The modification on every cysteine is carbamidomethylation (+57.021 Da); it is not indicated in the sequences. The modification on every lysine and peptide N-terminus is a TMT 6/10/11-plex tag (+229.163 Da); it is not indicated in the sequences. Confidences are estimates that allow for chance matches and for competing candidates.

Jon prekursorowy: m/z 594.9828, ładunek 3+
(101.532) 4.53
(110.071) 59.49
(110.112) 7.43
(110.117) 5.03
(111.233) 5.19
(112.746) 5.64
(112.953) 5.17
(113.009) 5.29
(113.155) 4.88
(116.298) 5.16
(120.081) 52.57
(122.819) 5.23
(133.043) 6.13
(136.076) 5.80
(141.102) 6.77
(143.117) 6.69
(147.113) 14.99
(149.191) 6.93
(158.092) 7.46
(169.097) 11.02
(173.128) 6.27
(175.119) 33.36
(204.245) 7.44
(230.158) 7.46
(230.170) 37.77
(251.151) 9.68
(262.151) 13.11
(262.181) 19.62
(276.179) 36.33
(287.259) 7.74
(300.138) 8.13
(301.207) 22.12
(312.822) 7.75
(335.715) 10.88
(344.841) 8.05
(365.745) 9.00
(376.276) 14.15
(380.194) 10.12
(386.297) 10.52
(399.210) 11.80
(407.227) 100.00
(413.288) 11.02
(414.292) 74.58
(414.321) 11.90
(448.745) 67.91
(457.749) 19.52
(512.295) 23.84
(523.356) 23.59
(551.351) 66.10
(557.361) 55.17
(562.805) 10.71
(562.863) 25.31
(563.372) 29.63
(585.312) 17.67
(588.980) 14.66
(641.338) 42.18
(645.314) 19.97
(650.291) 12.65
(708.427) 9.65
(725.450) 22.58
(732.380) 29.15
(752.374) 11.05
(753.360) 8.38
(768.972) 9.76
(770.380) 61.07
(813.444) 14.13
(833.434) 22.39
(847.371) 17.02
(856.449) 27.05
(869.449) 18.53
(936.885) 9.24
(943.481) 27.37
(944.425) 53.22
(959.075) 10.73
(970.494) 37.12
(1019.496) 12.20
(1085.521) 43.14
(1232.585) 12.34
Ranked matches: {"ALHFDTVEEIHSR": "99%"}
Chemical formula: C76[13C]4H124N21[15N]O24
Calculated mass: 1781.9263 Da
Precursor mass error: +0.1 ppm
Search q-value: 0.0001
Protein match: Serpin domain-containing protein (SERPINB1, A0ABI7ZJH1)
Residues: 133-145
Taxon: Felis catus
Precursor neutral mass: 1781.927 Da
Order not shown by the fragments: none
Peak identities: 407.227 b5(2+), 414.292 b2, 448.745 b6-18(2+), 551.351 b3, 770.380 y6, 110.071 H immonium, 120.081 F immonium, 1085.521 y9, 641.338 y5, 230.170 whole tag, 970.494 y8, 276.179 b3(2+), 175.119 y1, 512.295 y4, 523.356 a3, 301.207 b1, 457.749 b6(2+), 869.449 y7, 588.980 precursor-18(3+), 813.444 b5, 262.151 y2, 1232.585 y10, 399.210 y3, 752.374 y6-18, 562.805 b8-18(2+), 386.297 a2, 380.194 internal-EIH, 251.151 internal-LH, 753.360 y6-17, 158.092 y1-17

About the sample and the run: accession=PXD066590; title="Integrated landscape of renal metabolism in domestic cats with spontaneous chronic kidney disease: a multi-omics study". Organism of origin: Felis catus. Peptides were generated by digestion with trypsin. The experiment used Orbitrap Fusion Lumos as its mass spectrometer.